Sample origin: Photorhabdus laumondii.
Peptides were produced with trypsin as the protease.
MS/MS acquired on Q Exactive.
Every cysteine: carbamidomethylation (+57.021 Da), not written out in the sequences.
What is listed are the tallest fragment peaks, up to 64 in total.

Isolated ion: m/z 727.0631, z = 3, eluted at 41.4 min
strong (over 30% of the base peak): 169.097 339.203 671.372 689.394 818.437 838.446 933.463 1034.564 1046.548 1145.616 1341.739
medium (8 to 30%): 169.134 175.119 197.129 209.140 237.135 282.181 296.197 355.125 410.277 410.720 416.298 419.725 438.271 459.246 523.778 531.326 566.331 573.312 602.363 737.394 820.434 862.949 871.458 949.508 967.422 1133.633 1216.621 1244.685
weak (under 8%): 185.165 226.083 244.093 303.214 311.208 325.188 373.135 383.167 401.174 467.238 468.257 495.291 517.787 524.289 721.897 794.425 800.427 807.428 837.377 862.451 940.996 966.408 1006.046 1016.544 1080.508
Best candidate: PAIGVGAGNTPVVIDESADIKR (confidence 99%)
Modifications: none
Theoretical neutral mass: 2178.1644 Da
Precursor mass error: +1.4 ppm
Matched intensity: 82%
Bonds covered: 19 of 21
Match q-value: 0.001
Protein match: Aldehyde-alcohol dehydrogenase (adhE, A0A6L9JRQ6)
Residues: 208-229
Order not fixed by the main ion series: P1-A2, G8-N9
Peaks accounted for: 175.12: y(1); 303.21: y(2); 416.30: y(3); 531.33: y(4); 602.36: y(5); 689.39: y(6); 818.44: y(7); 933.46: y(8); 467.24: y(8)(2+); 1046.55: y(9); 523.78: y(9)(2+); 1145.62: y(10); 573.31: y(10)(2+); 1244.69: y(11); 1341.74: y(12); 671.37: y(12)(2+); 721.90: y(13)(2+); 807.43: y(15)(2+); 871.46: y(17)(2+); 949.51: y(19)(2+); 1006.05: y(20)(2+); 169.10: b(2); 282.18: b(3); 339.20: b(4); 438.27: b(5); 495.29: b(6); 566.33: b(7); 737.39: b(9); 838.45: b(10); 1034.56: b(12); 1133.63: b(13); 800.43: y(7)-H2O; 862.45: y(17)-H2O(2+); 862.95: y(17)-NH3(2+); 941.00: y(19)-NH3(2+); 820.43: b(10)-H2O; 1016.54: b(12)-H2O; 311.21: a(4); 410.28: a(5); 169.13: int PV-CO; 197.13: int PV; 296.20: int PVV